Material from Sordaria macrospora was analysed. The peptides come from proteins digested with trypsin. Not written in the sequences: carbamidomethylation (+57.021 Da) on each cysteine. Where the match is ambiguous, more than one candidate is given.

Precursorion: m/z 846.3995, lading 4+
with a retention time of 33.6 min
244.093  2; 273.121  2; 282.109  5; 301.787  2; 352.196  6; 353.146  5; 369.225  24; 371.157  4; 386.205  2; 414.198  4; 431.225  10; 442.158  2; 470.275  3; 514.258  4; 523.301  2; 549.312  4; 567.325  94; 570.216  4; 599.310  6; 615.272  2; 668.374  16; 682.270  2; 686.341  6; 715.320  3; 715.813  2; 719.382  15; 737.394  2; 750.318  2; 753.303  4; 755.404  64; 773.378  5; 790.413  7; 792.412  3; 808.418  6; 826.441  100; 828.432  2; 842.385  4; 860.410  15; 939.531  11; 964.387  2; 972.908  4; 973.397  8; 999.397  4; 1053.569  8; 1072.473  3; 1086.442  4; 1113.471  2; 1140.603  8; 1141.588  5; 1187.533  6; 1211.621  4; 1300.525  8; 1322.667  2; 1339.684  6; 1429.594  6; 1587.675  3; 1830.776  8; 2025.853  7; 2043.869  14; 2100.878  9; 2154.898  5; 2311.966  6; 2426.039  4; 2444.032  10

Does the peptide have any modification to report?
No reportable modification.

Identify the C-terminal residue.
Arginine (R)

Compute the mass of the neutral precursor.
Evaluating 4 × (m/z − 1.00728) gives 3381.569 Da.

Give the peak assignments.
369.225 (y(3) +PPR); 470.275 (y(4) +T); 567.325 (y(5) +P); 668.374 (y(6) +T); 755.404 (y(7) +S); 826.441 (y(8) +A); 939.531 (y(9) +I); 1053.569 (y(10) +N); 1140.603 (y(11) +S); 1211.621 (y(12) +A); 1339.684 (y(14) +GA); 431.225 (b(4)); 599.310 (b(6) +PA); 686.341 (b(7) +S); 773.378 (b(8) +S); 860.410 (b(9) +S); 1072.473 (b(11) +PD); 1187.533 (b(12) +D); 1429.594 (b(14) +NQ); 715.320 (b(14)++); 1587.675 (b(16) +SA); 1830.776 (b(18) +NE); 972.908 (b(19)++ +N); 2043.869 (b(20) +V); 2100.878 (b(21) +G); 2444.032 (b(25)); 352.196 (y(3)-NH3); 549.312 (y(5)-H2O); 737.394 (y(7)-H2O); 808.418 (y(8)-H2O); 1322.667 (y(14)-NH3); 414.198 (b(4)-NH3); 842.385 (b(9)-H2O); 750.318 (b(15)-NH3++); 964.387 (b(19)-NH3++); 2025.853 (b(20)-H2O); 2154.898 (b(22)-NH3); 1113.471 (b(23)-NH3++); 2311.966 (b(24)-H2O); 2426.039 (b(25)-H2O); 244.093 (int NE); 273.121 (int SAN); 386.205 (int ASNI); 442.158 (int PDDN); 570.216 (int PDDNQ)

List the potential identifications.
SKSQPASSSPDDNQSANENVGAASNIASTPTPPR
Confidence in the match: near certain, 99%

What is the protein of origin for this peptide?
HORMA domain-containing protein (SMACR_09019, A0A8S9A394), residues 124 to 157.

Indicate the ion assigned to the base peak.
m/z 826.441 corresponds to y(8), i.e. the last 8 residues (ASTPTPPR), charge 1+.